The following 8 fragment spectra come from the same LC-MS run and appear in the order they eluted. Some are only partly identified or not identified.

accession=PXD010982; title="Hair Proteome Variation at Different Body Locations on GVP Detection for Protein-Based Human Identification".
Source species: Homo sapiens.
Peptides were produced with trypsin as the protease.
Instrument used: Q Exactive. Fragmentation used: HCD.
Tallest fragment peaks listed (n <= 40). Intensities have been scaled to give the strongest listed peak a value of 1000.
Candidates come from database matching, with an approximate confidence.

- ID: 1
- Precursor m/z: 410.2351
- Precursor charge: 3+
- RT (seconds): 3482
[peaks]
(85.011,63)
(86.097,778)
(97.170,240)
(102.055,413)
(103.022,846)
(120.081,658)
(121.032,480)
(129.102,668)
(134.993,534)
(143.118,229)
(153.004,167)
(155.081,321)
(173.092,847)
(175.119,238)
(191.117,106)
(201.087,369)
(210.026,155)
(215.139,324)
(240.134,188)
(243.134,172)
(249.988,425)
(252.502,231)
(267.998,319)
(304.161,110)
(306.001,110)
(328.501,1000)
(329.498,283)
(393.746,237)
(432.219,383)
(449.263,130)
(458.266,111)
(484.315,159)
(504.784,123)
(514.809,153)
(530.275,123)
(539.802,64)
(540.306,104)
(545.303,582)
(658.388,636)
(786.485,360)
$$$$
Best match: AELEKLIQQ[Deamidated]R (0.90); or AELEKLIQ[Deamidated]QR (0.05)
Modifications: deamidation on Q9
Mass error: +0.9 ppm
Bond coverage: 8 of 9
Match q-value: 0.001
From protein: Sterile alpha motif domain-containing protein 1 (SAMD1, Q6SPF0)
Protein positions: 71-80
Protein's organism: Homo sapiens
Observed mass: 1227.683 Da
Peak annotations under the best match: immonium L/I = 86.097 | immonium E = 102.055 | a2 = 173.092 | y1 = 175.119 | b2 = 201.087 | y2 = 304.161 | y6^2+ = 393.746 | y3 = 432.219 | y7-H2O^2+ = 449.263 | y7^2+ = 458.266 | LEKL internal = 484.315 | y8^2+ = 514.809 | y4 = 545.303 | y5 = 658.388 | y6 = 786.485

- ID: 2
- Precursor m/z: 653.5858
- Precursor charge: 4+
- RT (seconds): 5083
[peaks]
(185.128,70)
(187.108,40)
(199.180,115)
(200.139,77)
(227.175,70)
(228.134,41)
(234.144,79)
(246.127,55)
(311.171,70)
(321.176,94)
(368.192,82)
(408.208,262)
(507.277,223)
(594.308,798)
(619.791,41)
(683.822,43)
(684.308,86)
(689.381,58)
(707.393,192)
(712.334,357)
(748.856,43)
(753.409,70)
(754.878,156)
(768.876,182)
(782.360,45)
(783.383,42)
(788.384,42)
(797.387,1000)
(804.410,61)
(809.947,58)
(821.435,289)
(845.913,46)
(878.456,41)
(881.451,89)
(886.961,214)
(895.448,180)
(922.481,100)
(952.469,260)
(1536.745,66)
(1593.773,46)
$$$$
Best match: LLEGEEHRLC[Carbamidomethyl]EGIGPVNISVSSSK picked at isotope +1 (0.99)
Modifications: carbamidomethylation on C10
Bond coverage: 13 of 23
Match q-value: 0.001
From protein: Keratin, type II cuticular Hb2 (KRT82, Q9NSB4)
Protein positions: 423-446
Protein's organism: Homo sapiens
Observed mass: 2610.314 Da (M+1 peak)
Peak annotations: SV internal = 187.108 | a2 = 199.180 | NI-CO internal = 200.139 | b2 = 227.175 | NI internal = 228.134 | y2 = 234.144 | PVN internal = 311.171 | y3 = 321.176 | GPVN internal = 368.192 | y4 = 408.208 | y5 = 507.277 | y6 = 594.308 | b11^2+ = 683.822 | y7-H2O = 689.381 | y7 = 707.393 | b12^2+ = 712.334 | b13^2+ = 768.876 | b14-H2O^2+ = 788.384 | b14^2+ = 797.387 | y8-NH3 = 804.410 | y8 = 821.435 | b15^2+ = 845.913 | b16^2+ = 895.448 | b17^2+ = 952.469 | b13 = 1536.745 | b14 = 1593.773

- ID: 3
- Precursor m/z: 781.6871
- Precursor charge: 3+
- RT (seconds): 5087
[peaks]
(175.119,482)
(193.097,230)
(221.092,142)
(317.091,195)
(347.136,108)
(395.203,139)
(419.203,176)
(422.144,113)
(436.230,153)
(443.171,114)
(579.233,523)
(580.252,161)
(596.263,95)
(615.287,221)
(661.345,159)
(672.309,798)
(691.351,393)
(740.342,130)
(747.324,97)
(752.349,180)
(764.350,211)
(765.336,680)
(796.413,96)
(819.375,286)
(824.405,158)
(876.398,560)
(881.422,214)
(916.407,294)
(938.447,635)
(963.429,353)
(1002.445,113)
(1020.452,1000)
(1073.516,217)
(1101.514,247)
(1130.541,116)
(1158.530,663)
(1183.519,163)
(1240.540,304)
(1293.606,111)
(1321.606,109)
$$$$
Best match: RLGYGGGYGGYGYGSGFGGYGYR picked at isotope +2 (0.99)
Modifications: none
Bond coverage: 15 of 22
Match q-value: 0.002
From protein: Keratin-associated protein 19-5 (KRTAP19-5, Q3LI72)
Protein positions: 34-56
Protein's organism: Homo sapiens
Observed mass: 2342.039 Da (M+2 peak)
Peak annotations: y1 = 175.119 | GY-CO internal = 193.097 | GY internal = 221.092 | y3 = 395.203 | y5 = 615.287 | b7 = 661.345 | y6 = 672.309 | a8 = 796.413 | y7 = 819.375 | b8 = 824.405 | y8 = 876.398 | b9 = 881.422 | b10 = 938.447 | y9 = 963.429 | b21^2+ = 1002.445 | y10 = 1020.452 | a11 = 1073.516 | b11 = 1101.514 | a12 = 1130.541 | b12 = 1158.530 | y11 = 1183.519 | y12 = 1240.540 | a13 = 1293.606 | b13 = 1321.606

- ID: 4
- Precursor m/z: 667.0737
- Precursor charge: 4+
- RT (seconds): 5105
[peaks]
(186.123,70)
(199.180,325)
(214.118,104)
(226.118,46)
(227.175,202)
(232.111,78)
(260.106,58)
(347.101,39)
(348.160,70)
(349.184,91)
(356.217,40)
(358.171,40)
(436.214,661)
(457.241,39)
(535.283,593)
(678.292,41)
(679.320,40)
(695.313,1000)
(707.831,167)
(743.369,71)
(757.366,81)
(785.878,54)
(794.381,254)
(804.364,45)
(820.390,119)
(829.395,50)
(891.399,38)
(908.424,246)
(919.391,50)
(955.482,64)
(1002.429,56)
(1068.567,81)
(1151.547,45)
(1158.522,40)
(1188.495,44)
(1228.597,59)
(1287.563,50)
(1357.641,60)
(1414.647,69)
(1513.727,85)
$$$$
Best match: LLEGEEQRLC[Carbamidomethyl]EGVGSVNVC[Carbamidomethyl]VSSSR picked at isotope +1 (0.99)
Modifications: carbamidomethylation on C10 and carbamidomethylation on C19
Bond coverage: 16 of 23
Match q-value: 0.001
From protein: Keratin, type II cuticular Hb6 (KRT86, O43790)
Protein positions: 409-432
Protein's organism: Homo sapiens
Observed mass: 2664.266 Da (M+1 peak)
Peak annotations: VN-CO internal = 186.123 | a2 = 199.180 | VN internal = 214.118 | b2 = 227.175 | VC[Carbamidomethyl]-CO internal = 232.111 | VC[Carbamidomethyl] internal = 260.106 | C[Carbamidomethyl]EG internal = 347.101 | y6^2+ = 348.160 | y3 = 349.184 | b3 = 356.217 | GSVN internal = 358.171 | y4 = 436.214 | y5 = 535.283 | y6-NH3 = 678.292 | b11^2+ = 679.320 | y6 = 695.313 | b12^2+ = 707.831 | b13^2+ = 757.366 | b14^2+ = 785.878 | y7 = 794.381 | b15-H2O^2+ = 820.390 | b15^2+ = 829.395 | y8-NH3 = 891.399 | y8 = 908.424 | b8 = 955.482 | b9 = 1068.567 | y11 = 1151.547 | b10 = 1228.597 | b11 = 1357.641 | b13 = 1513.727

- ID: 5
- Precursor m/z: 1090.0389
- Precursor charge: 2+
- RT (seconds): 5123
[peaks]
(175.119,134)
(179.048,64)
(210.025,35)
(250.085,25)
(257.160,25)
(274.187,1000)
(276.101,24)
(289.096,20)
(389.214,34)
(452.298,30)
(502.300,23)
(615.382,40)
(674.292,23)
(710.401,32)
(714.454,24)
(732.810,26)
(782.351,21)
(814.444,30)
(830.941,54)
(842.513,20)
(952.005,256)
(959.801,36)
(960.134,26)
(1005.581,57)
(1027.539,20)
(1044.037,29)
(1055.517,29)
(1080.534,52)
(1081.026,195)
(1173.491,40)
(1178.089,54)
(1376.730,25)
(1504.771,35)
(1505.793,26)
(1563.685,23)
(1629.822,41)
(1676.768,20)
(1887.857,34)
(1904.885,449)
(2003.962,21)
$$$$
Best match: C[Carbamidomethyl]DLERQNQEYQVLLDVR picked at isotope +1 (0.99)
Modifications: carbamidomethylation on C1
Bond coverage: 12 of 16
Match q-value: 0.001
From protein: Keratin, type I cuticular Ha4 (KRT34, O76011)
Protein positions: 330-346
Protein's organism: Homo sapiens
Observed mass: 2178.063 Da (M+1 peak)
Peak annotations: y1 = 175.119 | y2-NH3 = 257.160 | y2 = 274.187 | y3 = 389.214 | y4 = 502.300 | y5 = 615.382 | b5 = 674.292 | y6 = 714.454 | b11^2+ = 732.810 | b12^2+ = 782.351 | y13^2+ = 830.941 | y7 = 842.513 | y15^2+ = 952.005 | y8 = 1005.581 | parent-H2O^2+ = 1080.534 | parent-NH3^2+ = 1081.026 | b9 = 1173.491 | y11 = 1376.730 | y12 = 1504.771 | b12 = 1563.685 | b13 = 1676.768 | b15-NH3 = 1887.857 | b15 = 1904.885 | b16 = 2003.962

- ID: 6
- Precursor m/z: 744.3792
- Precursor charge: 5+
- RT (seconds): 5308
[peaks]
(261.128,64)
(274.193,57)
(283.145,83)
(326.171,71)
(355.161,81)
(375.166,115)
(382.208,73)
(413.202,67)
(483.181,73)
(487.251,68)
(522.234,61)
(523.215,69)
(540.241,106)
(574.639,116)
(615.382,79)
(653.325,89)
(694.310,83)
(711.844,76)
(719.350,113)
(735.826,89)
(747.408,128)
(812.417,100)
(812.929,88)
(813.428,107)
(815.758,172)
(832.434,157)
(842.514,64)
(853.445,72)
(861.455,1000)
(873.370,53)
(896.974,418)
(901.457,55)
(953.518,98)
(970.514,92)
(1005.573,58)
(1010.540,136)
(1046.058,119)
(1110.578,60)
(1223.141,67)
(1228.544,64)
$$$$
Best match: NVSVSPIDIGC[Carbamidomethyl]QPGAEANIAPMC[Carbamidomethyl]LLANVAHANRVR picked at isotope +3 (0.85); or anything else (0.15)
Modifications: carbamidomethylation on C11 and carbamidomethylation on C23
Bond coverage: 11 of 34
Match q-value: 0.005
From protein: Keratin, type I cuticular Ha8 (KRT38, O76015)
Protein positions: 22-56
Protein's organism: Homo sapiens
Observed mass: 3716.860 Da (M+3 peak)
Peak annotations: PID internal = 326.171 | PGAE internal = 355.161 | b4-H2O = 382.208 | SPID internal = 413.202 | b5 = 487.251 | PGAEAN internal = 540.241 | y15^3+ = 574.639 | y13^2+ = 747.408 | b8 = 812.417 | y14^2+ = 812.929 | y14^2+ iso1 = 813.428 | y23^3+ = 815.758 | y15^2+ = 861.455 | y16^2+ = 896.974 | y17^2+ = 953.518 | y18^2+ = 1010.540 | y19^2+ = 1046.058 | y20^2+ = 1110.578 | y23^2+ = 1223.141

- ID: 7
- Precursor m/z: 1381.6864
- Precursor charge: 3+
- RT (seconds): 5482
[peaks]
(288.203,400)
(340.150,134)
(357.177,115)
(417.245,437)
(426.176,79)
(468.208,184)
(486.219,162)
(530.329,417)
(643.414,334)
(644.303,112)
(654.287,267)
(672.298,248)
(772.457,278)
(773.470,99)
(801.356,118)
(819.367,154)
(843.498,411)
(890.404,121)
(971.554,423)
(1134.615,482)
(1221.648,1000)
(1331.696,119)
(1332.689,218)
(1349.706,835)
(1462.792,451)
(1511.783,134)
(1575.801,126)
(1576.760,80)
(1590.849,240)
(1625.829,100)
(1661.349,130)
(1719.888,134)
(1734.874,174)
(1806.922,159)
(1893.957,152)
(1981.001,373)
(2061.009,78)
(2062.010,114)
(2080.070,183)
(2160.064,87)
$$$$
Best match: EVEQWFATQTEELNKQVVSSSEQLQSYQAEIIELR picked at isotope +3 (0.98)
Modifications: none
Bond coverage: 22 of 34
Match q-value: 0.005
Observed mass: 4142.037 Da (M+3 peak)
Peak annotations: y2 = 288.203 | b3-H2O = 340.150 | VEQ internal = 357.177 | y3 = 417.245 | b4-H2O = 468.208 | b4 = 486.219 | y4 = 530.329 | y5 = 643.414 | a5 = 644.303 | b5-H2O = 654.287 | b5 = 672.298 | y6 = 772.457 | b6-H2O = 801.356 | b6 = 819.367 | y7 = 843.498 | b7 = 890.404 | y8 = 971.554 | y9 = 1134.615 | y10 = 1221.648 | y23^2+ = 1331.696 | y11-NH3 = 1332.689 | y11 = 1349.706 | y12 = 1462.792 | y13 = 1590.849 | y28^2+ = 1625.829 | y29^2+ = 1661.349 | y14 = 1719.888 | y30^2+ = 1734.874 | y15 = 1806.922 | y16 = 1893.957 | y17 = 1981.001 | b17 = 2061.009 | b17 iso1 = 2062.010 | y18 = 2080.070 | b18 = 2160.064

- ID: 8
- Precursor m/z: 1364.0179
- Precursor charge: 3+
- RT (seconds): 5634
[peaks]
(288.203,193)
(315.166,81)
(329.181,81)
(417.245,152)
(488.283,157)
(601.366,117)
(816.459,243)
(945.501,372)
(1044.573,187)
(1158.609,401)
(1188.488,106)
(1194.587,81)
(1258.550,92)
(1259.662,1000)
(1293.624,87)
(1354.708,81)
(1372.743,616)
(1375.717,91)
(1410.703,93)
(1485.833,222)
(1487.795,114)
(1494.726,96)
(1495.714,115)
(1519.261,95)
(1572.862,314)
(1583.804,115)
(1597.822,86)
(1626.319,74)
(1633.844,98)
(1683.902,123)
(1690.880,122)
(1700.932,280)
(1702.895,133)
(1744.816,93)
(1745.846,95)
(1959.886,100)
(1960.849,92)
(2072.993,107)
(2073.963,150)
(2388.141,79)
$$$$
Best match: YSLENTLTESEARYSSQ[Deamidated]LSQVQSLITNVESQLAEIR picked at isotope +2 (0.50); or YSLENTLTESEARYSSQLSQ[Deamidated]VQSLITNVESQLAEIR picked at isotope +2 (0.35); or anything else (0.15)
From protein: Keratin, type I cuticular Ha3-II (KRT33B, Q14525)
Protein positions: 294-329
Protein's organism: Homo sapiens
Observed mass: 4089.032 Da (M+2 peak)
Peak annotations under the best match: y2 = 288.203 | SQV internal = 315.166 | NTL internal = 329.181 | y3 = 417.245 | y4 = 488.283 | y5 = 601.366 | y7 = 816.459 | y8 = 945.501 | y9 = 1044.573 | y10 = 1158.609 | b21^2+ = 1194.587 | y11 = 1259.662 | y12 = 1372.743 | y24^2+ = 1375.717 | y13 = 1485.833 | b13 = 1494.726 | y27^2+ = 1519.261 | y14 = 1572.862 | y28^2+ = 1583.804 | y15-NH3 = 1683.902 | y30^2+ = 1690.880 | y15 = 1700.932 | b15 = 1744.816 | b17 = 1960.849 | b18 = 2073.963 | b21 = 2388.141